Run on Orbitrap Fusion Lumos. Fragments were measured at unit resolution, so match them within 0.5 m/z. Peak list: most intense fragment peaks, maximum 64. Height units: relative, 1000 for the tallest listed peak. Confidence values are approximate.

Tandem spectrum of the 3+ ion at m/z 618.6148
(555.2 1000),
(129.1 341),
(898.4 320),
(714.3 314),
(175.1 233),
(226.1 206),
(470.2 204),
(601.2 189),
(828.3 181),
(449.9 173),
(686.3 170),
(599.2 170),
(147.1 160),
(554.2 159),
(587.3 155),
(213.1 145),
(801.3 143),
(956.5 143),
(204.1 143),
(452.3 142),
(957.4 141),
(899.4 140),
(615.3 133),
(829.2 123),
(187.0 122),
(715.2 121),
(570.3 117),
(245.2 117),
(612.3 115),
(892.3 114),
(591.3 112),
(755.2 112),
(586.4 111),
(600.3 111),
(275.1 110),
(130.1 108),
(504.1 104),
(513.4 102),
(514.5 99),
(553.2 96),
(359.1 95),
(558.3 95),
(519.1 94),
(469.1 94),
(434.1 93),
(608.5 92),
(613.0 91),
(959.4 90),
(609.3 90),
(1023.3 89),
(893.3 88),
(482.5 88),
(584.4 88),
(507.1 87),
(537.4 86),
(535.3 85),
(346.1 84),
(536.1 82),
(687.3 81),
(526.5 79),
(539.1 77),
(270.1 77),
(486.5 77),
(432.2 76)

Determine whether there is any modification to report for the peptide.
Yes - cyclisation to pyroglutamate on the N-terminus.

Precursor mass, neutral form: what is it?
The m/z less the proton mass (1.00728), all multiplied by 3, is 1852.823 Da.

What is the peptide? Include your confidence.
[Gln->pyro-Glu]-QRSDEDNKPDAGPDAAGK, probability 0.99

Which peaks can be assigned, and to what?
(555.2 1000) unknown,
(129.1 341) y1-H2O,
(898.4 320) y10,
(714.3 314) b6,
(175.1 233) unknown,
(226.1 206) unknown,
(470.2 204) b4,
(601.2 189) unknown,
(828.3 181) b7,
(449.9 173) y10 2+,
(686.3 170) y8,
(599.2 170) b5,
(147.1 160) y1,
(554.2 159) unknown,
(587.3 155) unknown,
(213.1 145) unknown,
(801.3 143) y9,
(956.5 143) b8,
(204.1 143) y2,
(452.3 142) unknown,
(957.4 141) unknown,
(899.4 140) y10 isotope,
(615.3 133) y7,
(829.2 123) b7 isotope,
(187.0 122) y2-NH3,
(715.2 121) b6 isotope,
(570.3 117) unknown,
(245.2 117) unknown,
(612.3 115) unknown,
(892.3 114) unknown,
(591.3 112) unknown,
(755.2 112) unknown,
(586.4 111) unknown,
(600.3 111) unknown,
(275.1 110) y3,
(130.1 108) unknown,
(504.1 104) unknown,
(513.4 102) unknown,
(514.5 99) unknown,
(553.2 96) unknown,
(359.1 95) unknown,
(558.3 95) y6,
(519.1 94) unknown,
(469.1 94) unknown,
(434.1 93) unknown,
(608.5 92) unknown,
(613.0 91) unknown,
(959.4 90) unknown,
(609.3 90) unknown,
(1023.3 89) unknown,
(893.3 88) unknown,
(482.5 88) unknown,
(584.4 88) unknown,
(507.1 87) unknown,
(537.4 86) unknown,
(535.3 85) unknown,
(346.1 84) y4,
(536.1 82) unknown,
(687.3 81) y8 isotope,
(526.5 79) unknown,
(539.1 77) unknown,
(270.1 77) unknown,
(486.5 77) unknown,
(432.2 76) unknown